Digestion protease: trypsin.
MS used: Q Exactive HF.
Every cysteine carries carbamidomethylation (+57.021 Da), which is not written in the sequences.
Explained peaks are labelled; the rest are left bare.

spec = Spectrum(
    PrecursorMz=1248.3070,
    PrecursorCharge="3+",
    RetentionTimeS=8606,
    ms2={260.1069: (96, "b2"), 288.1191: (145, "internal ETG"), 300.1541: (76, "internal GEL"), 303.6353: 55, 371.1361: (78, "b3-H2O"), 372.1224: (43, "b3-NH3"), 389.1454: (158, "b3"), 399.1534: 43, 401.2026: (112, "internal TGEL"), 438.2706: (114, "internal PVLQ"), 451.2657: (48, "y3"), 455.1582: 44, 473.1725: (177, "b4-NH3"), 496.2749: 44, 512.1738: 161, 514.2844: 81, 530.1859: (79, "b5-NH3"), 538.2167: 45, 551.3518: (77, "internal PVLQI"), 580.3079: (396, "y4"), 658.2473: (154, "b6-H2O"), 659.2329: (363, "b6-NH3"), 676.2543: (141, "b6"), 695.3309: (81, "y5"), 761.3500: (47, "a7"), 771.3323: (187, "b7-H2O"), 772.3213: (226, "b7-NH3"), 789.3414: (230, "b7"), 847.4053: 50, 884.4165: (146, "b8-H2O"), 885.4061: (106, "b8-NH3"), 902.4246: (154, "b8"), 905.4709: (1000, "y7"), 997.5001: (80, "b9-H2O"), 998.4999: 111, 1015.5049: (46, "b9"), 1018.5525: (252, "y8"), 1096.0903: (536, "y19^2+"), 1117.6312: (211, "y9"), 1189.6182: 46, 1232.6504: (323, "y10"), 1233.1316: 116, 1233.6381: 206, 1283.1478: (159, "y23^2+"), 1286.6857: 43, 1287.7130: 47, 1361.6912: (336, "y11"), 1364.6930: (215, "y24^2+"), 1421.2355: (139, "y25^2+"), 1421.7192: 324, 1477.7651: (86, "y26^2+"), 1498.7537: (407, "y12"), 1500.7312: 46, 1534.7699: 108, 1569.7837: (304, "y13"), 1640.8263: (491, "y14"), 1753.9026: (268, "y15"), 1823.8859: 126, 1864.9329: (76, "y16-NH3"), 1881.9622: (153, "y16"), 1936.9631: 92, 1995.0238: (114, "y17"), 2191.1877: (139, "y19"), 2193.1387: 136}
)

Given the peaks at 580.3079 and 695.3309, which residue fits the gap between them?
A gap of 115.0230 fits aspartate (D), residue mass 115.0269.

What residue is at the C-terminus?
The residue is arginine (R).

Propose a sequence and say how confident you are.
{"QMETGELIIYTSADPVLQIAAHEDVIPLDELYR": 0.99}

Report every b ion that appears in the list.
b2, b3, b6, b7, b8 and b9.

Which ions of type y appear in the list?
y3, y4, y5, y7, y8, y9, y10, y11, y12, y13, y14, y15, y16, y17, y19, y23, y24, y25 and y26.

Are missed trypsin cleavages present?
No missed cleavages.

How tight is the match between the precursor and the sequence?
The error is +4.8 ppm, given a calculated m/z of 1248.3010.